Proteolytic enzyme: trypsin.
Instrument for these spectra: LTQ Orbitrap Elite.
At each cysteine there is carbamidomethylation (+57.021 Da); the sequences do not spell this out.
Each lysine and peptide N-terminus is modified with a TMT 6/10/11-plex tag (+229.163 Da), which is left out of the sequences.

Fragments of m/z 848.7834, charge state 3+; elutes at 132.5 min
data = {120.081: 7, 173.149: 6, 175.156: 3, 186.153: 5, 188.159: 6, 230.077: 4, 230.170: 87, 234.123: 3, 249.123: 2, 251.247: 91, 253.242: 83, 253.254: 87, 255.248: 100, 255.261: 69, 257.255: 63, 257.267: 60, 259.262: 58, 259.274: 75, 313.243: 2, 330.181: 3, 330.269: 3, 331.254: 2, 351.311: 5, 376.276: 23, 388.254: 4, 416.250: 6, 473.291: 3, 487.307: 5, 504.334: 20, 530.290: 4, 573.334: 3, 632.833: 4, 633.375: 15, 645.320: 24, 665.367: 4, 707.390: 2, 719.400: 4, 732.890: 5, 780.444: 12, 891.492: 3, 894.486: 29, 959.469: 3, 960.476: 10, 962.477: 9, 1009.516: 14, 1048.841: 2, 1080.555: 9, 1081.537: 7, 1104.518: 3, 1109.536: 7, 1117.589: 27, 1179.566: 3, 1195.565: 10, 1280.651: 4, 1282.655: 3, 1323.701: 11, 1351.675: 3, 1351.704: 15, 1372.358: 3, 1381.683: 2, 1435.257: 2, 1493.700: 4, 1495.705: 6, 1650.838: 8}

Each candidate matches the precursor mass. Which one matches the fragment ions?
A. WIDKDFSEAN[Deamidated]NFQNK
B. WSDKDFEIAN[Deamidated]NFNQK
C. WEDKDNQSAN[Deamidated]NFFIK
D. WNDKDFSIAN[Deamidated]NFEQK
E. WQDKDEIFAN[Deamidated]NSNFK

D: WNDKDFSIAN[Deamidated]NFEQK.

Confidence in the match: 99%
Matched peaks: tag ion 230.170; y5 894.486; b5 1117.589; b3 645.320; y1 376.276; y2 504.334; y3 633.375; b7 1351.704; y6 1009.516; y4 780.444; a7 1323.701; y7 1080.555; b10 1650.838; imm F 120.081; b1 416.250; y2-NH3 487.307; b8 2+ 732.890; a1 388.254; b6 2+ 632.833; b2 530.290; y9 1280.651; internal KDFS 707.390